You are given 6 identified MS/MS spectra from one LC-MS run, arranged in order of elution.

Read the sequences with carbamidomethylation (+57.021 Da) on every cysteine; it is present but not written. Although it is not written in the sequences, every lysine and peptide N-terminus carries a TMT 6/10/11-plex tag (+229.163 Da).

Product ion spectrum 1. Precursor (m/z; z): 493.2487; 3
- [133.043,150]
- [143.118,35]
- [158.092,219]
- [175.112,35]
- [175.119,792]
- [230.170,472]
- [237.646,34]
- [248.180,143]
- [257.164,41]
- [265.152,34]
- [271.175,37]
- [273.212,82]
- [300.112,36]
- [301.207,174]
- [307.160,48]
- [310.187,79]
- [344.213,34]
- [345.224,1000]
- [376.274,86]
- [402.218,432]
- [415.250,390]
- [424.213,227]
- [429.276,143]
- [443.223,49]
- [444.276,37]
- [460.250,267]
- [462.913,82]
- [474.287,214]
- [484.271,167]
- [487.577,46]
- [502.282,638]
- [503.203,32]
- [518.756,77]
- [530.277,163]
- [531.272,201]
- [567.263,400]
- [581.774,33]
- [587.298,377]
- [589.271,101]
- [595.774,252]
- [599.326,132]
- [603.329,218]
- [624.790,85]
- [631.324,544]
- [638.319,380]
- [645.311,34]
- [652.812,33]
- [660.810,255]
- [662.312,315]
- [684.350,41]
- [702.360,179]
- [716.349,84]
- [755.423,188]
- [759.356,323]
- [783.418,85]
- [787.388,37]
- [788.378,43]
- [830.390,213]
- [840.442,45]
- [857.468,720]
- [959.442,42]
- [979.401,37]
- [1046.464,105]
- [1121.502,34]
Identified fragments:
| m/z | ion |
|---|---|
| 133.043 | C(cam) immonium |
| 158.092 | y1-NH3 |
| 175.119 | y1 |
| 230.170 | whole tag |
| 271.175 | y2-NH3 |
| 273.212 | a1 |
| 301.207 | b1 |
| 345.224 | y3 |
| 415.250 | b2 |
| 424.213 | y7++ |
| 443.223 | y4-NH3 |
| 460.250 | y4 |
| 474.287 | a3 |
| 484.271 | b3-H2O |
| 487.577 | prec-NH3+++ |
| 502.282 | b3 |
| 503.203 | internal ACRD |
| 567.263 | b8++ |
| 589.271 | y10++ |
| 595.774 | b9++ |
| 599.326 | y5-NH3 |
| 603.329 | a4 |
| 631.324 | b4 |
| 684.350 | b5-H2O |
| 702.360 | b5 |
| 759.356 | y6-NH3 |
| 830.390 | y7-NH3 |
| 959.442 | y8-NH3 |
| 1046.464 | y9-NH3 |
Likeliest peptide: ANSEACRDGLR, confident

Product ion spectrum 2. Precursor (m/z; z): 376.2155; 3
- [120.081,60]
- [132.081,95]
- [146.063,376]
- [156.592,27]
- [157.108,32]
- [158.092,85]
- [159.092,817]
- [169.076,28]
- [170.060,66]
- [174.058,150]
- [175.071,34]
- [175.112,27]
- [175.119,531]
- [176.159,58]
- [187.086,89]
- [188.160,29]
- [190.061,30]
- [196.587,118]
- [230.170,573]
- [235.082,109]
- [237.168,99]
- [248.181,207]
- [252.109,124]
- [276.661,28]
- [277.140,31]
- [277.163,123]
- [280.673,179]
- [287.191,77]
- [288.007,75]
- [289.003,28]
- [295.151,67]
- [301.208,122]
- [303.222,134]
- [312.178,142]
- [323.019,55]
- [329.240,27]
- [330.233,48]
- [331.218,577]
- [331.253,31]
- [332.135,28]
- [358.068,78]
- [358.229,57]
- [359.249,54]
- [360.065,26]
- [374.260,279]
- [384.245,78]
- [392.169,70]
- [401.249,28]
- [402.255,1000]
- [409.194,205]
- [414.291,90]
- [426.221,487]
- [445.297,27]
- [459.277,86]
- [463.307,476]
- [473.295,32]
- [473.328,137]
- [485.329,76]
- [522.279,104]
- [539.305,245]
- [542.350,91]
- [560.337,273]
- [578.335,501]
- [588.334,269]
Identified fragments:
| m/z | ion |
|---|---|
| 156.592 | y2++ |
| 157.108 | y1-H2O |
| 158.092 | y1-NH3 |
| 159.092 | W immonium |
| 175.119 | y1 |
| 230.170 | whole tag |
| 252.109 | internal NH |
| 295.151 | y2-NH3 |
| 303.222 | a1 |
| 312.178 | y2 |
| 331.218 | b1 |
| 374.260 | a2 |
| 384.245 | b2-H2O |
| 402.255 | b2 |
| 409.194 | y3-NH3 |
| 426.221 | y3 |
| 522.279 | y4-NH3 |
| 539.305 | y4 |
| 560.337 | a3 |
| 588.334 | b3 |
Likeliest peptide: TAWLNHR, confident

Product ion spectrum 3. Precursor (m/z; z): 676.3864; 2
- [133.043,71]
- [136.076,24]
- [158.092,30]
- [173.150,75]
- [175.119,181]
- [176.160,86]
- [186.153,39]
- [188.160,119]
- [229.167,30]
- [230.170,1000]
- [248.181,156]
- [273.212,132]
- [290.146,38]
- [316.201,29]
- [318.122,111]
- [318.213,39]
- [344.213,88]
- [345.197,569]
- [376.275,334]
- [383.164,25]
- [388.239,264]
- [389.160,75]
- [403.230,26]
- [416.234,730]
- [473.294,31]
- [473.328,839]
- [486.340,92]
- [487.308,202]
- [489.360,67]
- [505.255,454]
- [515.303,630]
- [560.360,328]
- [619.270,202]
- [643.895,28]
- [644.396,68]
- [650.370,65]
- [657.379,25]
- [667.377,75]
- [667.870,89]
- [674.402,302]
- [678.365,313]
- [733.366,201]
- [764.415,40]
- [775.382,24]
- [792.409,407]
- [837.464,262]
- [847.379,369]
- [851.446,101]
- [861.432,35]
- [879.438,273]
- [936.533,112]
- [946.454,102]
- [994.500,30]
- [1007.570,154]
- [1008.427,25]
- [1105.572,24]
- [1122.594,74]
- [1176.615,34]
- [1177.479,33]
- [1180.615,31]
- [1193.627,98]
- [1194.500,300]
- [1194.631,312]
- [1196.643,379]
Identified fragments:
| m/z | ion |
|---|---|
| 136.076 | Y immonium |
| 230.170 | whole tag |
| 345.197 | b1 |
| 376.275 | y1 |
| 388.239 | a2 |
| 416.234 | b2 |
| 473.328 | y2 |
| 487.308 | a3 |
| 515.303 | b3 |
| 560.360 | y3 |
| 650.370 | a4 |
| 657.379 | y4-NH3 |
| 667.377 | prec-H2O++ |
| 667.870 | prec-NH3++ |
| 674.402 | y4 |
| 678.365 | b4 |
| 764.415 | a5 |
| 775.382 | b5-NH3 |
| 792.409 | b5 |
| 837.464 | y5 |
| 851.446 | a6 |
| 861.432 | b6-H2O |
| 879.438 | b6 |
| 936.533 | y6 |
| 1007.570 | y7 |
Likeliest peptide: DAVYNSPK, confident

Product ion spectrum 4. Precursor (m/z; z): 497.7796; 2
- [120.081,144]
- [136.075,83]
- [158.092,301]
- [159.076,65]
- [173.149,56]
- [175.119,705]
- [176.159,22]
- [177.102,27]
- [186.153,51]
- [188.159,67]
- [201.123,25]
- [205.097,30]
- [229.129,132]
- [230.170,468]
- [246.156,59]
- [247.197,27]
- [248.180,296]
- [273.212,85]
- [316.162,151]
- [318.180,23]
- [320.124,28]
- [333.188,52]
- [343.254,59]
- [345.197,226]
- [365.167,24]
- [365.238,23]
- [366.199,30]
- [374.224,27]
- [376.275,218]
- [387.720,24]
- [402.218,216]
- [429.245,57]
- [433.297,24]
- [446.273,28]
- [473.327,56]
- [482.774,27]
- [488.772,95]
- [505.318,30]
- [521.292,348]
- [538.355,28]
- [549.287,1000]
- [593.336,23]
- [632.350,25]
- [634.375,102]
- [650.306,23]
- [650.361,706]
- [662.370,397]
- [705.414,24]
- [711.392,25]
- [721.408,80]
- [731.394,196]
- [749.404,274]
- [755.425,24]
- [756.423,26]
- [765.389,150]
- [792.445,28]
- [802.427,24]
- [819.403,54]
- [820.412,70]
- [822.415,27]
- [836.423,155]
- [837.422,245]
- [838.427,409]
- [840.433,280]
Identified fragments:
| m/z | ion |
|---|---|
| 120.081 | F immonium |
| 158.092 | y1-NH3 |
| 159.076 | internal SA |
| 175.119 | y1 |
| 177.102 | internal GF-CO |
| 201.123 | internal IS |
| 205.097 | internal GF |
| 229.129 | y2-NH3 |
| 230.170 | whole tag |
| 246.156 | y2 |
| 316.162 | y3-NH3 |
| 318.180 | internal GFI |
| 333.188 | y3 |
| 345.197 | b1 |
| 374.224 | a2 |
| 402.218 | b2 |
| 429.245 | y4-NH3 |
| 446.273 | y4 |
| 488.772 | prec-H2O++ |
| 521.292 | a3 |
| 549.287 | b3 |
| 593.336 | y5 |
| 632.350 | y6-H2O |
| 634.375 | a4 |
| 650.361 | y6 |
| 662.370 | b4 |
| 721.408 | a5 |
| 731.394 | b5-H2O |
| 749.404 | b5 |
| 802.427 | b6-H2O |
Likeliest peptide: DGFISAR, confident

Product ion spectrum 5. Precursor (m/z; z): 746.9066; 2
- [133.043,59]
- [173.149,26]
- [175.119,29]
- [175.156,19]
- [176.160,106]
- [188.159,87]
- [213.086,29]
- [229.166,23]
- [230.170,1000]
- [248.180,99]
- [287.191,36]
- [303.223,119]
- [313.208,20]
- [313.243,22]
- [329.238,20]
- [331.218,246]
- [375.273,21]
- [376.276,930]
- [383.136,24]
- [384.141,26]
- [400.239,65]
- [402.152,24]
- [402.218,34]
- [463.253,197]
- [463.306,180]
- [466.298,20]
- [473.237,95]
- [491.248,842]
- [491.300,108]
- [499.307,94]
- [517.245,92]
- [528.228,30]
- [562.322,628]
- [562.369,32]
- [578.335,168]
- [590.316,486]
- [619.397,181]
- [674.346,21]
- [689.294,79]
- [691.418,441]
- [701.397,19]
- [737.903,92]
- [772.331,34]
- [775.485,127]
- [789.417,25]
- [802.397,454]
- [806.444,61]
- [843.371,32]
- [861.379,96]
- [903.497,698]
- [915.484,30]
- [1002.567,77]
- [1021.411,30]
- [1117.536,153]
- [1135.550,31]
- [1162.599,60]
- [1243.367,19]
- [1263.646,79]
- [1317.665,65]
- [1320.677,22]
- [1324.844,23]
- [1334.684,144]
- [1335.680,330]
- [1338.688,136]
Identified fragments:
| m/z | ion |
|---|---|
| 133.043 | C(cam) immonium |
| 213.086 | internal PD |
| 230.170 | whole tag |
| 303.223 | a1 |
| 331.218 | b1 |
| 376.276 | y1 |
| 463.253 | a2 |
| 473.237 | b2-H2O |
| 491.248 | b2 |
| 491.300 | y2 |
| 528.228 | internal PDLSD |
| 562.322 | a3 |
| 578.335 | y3 |
| 590.316 | b3 |
| 691.418 | y4 |
| 737.903 | prec-H2O++ |
| 789.417 | y5-NH3 |
| 802.397 | b5 |
| 806.444 | y5 |
| 903.497 | y6 |
| 915.484 | b6 |
| 1002.567 | y7 |
| 1117.536 | b8 |
| 1162.599 | y8 |
Likeliest peptide: TCVPDLSDK, confident

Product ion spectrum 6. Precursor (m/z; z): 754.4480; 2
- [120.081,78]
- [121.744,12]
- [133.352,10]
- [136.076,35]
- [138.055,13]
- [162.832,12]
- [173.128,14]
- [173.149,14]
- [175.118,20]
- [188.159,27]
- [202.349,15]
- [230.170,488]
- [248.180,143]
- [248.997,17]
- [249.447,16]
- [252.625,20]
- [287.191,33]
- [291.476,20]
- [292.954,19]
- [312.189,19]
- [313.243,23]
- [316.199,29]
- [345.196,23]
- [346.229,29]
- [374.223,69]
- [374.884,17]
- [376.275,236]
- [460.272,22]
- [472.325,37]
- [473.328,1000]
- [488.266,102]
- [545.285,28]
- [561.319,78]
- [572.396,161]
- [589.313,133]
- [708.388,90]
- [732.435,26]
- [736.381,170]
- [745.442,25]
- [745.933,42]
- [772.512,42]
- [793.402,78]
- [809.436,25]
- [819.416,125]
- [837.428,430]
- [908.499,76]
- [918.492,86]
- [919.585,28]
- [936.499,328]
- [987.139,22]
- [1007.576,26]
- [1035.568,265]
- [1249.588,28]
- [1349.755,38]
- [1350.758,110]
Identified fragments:
| m/z | ion |
|---|---|
| 120.081 | F immonium |
| 230.170 | whole tag |
| 287.191 | b1 |
| 346.229 | a2 |
| 374.223 | b2 |
| 376.275 | y1 |
| 460.272 | a3 |
| 473.328 | y2 |
| 488.266 | b3 |
| 561.319 | a4 |
| 572.396 | y3 |
| 589.313 | b4 |
| 708.388 | a5 |
| 736.381 | b5 |
| 745.442 | prec-H2O++ |
| 745.933 | prec-NH3++ |
| 772.512 | y5 |
| 809.436 | a6 |
| 819.416 | b6-H2O |
| 837.428 | b6 |
| 908.499 | a7 |
| 918.492 | b7-H2O |
| 919.585 | y6 |
| 936.499 | b7 |
| 1007.576 | a8 |
| 1035.568 | b8 |
Likeliest peptide: GSNTFTVVPK, confident

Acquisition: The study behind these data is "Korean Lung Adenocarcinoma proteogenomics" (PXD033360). The sample analysed here came from Homo sapiens. Recorded for this sample: material: lung tissue; clinical group: never-smoker lung adenocarcinoma without EGFR or ALK alteration; extract: tryptic peptides, high-pH reversed-phase fraction, global proteome; fraction: 14. The sample was digested using trypsin. Instrument: Q Exactive (fragmentation by HCD).